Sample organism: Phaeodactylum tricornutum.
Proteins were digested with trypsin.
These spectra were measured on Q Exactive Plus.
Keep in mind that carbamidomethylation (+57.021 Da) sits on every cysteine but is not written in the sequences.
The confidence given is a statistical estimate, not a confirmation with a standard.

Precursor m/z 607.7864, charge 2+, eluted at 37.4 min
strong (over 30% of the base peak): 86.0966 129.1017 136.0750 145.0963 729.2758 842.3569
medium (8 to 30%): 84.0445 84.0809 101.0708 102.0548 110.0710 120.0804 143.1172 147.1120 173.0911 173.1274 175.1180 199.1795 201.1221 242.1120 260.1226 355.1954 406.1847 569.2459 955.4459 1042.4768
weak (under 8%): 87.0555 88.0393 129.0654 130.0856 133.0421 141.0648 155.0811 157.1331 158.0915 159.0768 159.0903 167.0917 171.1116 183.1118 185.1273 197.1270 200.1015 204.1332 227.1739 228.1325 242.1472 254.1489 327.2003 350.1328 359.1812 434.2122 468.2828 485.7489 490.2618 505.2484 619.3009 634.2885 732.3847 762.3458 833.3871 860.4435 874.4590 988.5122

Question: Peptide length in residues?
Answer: 10 residues in total.

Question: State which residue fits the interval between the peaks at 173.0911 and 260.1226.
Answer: For a gap of 87.0315, the match is serine (S), with residue mass 87.0320.

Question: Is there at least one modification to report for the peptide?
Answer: Nope.

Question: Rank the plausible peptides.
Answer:
  TASLICYACR: 99%

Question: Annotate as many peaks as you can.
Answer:
immonium L/I	86.0966
immonium C(cam)	133.0421
immonium Y	136.0750
int AS-H2O	141.0648
a2	145.0963
b2-H2O	155.0811
y1-NH3	158.0915
int AS	159.0768
b2	173.0911
int SL-CO	173.1274
y1	175.1180
int SL-H2O	183.1118
int LI-CO	199.1795
int SL	201.1221
int LI	227.1739
b3-H2O	242.1120
b3	260.1226
b4-H2O	355.1954
y3	406.1847
b5-H2O	468.2828
y4	569.2459
y5	729.2758
y6	842.3569
y7	955.4459
y8	1042.4768